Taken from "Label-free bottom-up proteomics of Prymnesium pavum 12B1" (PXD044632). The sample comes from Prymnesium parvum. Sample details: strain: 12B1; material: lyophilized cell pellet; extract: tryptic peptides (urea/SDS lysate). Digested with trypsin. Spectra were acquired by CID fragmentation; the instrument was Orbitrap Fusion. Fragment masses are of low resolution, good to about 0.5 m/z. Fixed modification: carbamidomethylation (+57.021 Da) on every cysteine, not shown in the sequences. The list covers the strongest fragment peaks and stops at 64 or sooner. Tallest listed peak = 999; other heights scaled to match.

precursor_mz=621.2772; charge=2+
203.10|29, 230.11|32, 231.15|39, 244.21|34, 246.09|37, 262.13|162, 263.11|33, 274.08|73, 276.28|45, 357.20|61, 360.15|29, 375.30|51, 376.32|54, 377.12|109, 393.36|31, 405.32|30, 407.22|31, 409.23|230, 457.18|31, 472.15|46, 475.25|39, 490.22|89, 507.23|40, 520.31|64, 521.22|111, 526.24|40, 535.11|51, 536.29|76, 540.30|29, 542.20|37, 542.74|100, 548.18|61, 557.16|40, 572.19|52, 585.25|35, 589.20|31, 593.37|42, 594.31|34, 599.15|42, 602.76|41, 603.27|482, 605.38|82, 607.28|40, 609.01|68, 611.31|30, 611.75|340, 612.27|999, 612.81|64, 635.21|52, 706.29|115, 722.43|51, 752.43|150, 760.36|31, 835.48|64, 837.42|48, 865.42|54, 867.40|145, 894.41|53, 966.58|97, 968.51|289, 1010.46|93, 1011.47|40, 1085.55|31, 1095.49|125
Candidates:
1) N[Deamidated]GTTDFDLTEK (prob. 98%)
Molecular formula: C52H80N12O23; Theoretical neutral mass: 1240.5459 Da; Explained intensity: 44%; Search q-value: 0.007; Organism: Prymnesium parvum; Stretches of unproven order: N1-T3, D7-L8
Matched peaks:
* 246.09 = a3
* 274.08 = b3
* 276.28 = y2
* 357.20 = b4-H2O
* 360.15 = y3-NH3
* 375.30 = b4
* 377.12 = y3 or y6^2+
* 472.15 = b5-H2O
* 490.22 = b5
* 605.38 = y5
* 612.27 = p-H2O^2+
* 752.43 = y6
* 837.42 = a8
* 865.42 = b8
* 867.40 = y7
* 966.58 = b9
* 968.51 = y8
* 1095.49 = b10